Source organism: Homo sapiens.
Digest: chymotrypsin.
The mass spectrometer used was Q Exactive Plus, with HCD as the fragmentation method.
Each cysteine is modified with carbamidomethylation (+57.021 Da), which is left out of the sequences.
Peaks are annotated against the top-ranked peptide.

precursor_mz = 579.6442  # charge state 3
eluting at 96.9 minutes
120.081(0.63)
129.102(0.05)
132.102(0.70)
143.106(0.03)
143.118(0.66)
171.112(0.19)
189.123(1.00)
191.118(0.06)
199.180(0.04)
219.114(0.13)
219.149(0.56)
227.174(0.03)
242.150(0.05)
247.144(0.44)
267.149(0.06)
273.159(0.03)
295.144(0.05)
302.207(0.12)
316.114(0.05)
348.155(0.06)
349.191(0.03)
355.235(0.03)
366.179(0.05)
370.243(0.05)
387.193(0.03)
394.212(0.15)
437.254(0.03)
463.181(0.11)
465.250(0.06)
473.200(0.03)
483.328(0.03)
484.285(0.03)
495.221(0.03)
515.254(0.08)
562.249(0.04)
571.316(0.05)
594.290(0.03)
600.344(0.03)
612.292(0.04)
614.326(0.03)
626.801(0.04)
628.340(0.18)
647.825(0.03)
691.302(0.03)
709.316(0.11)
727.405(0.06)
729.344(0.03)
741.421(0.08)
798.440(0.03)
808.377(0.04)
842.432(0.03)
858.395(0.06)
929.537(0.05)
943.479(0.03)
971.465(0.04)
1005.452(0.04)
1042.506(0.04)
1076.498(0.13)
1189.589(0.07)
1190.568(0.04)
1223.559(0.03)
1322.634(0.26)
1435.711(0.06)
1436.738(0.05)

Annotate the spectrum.
y2+	189.123
y1+	132.102
F immonium	120.081
a2+	219.149
b2+	247.144
b13+	1322.634
y2-H2O+	171.112
b3+	394.212
int FA	219.114
y3+	302.207
int FAED	463.181
b6+	709.316
int FA-CO	191.118
b14+	1435.711
int FF-CO	267.149
b4+	465.250
int FAE	348.155
int FFA	366.179
int FF	295.144
int KGAI	370.243
int GAI	242.150
y10+	929.537
int AED	316.114
b7+	808.377
int II-CO	199.180
b5+	594.290
a4+	437.254
int FFAE	495.221
b6-H2O+	691.302
int GAII	355.235
int II	227.174

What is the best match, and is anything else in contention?
VFFAEDVGSNKGAIIGL [high, 99%]

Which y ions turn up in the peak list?
y1, y2, y3 and y10.

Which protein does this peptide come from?
Amyloid-beta precursor protein (APP, P05067), residues 689 to 705.

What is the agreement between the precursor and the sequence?
Theory gives m/z 579.6454; the error is then -2.1 ppm.